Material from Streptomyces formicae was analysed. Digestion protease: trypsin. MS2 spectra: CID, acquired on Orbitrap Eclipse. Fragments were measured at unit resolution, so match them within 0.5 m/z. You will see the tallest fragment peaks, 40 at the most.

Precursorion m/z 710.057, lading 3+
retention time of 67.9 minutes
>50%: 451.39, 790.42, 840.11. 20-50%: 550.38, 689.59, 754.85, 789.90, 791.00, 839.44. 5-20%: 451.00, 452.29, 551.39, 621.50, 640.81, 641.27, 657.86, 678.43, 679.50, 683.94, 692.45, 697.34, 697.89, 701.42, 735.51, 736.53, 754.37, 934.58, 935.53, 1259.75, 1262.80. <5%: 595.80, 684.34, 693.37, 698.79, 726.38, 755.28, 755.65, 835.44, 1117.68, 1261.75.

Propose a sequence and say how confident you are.
[TMTpro]-TNTDVVGC[Carbamidomethyl]ELGGAVK[TMTpro]
P(correct): 99%
Close rivals: nothing close

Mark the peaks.
451.39 -> y1 | 452.29 -> y1 M+1 | 550.38 -> y2 | 551.39 -> y2 M+1 | 640.81 -> b9++ | 678.43 -> y4 | 697.34 -> b10++ or y11++ | 735.51 -> y5 | 754.37 -> y12++ or b12++ | 789.90 -> b13++ | 835.44 -> b5 | 839.44 -> b14++ | 934.58 -> b6 | 935.53 -> b6 M+1

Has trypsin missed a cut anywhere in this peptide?
None present.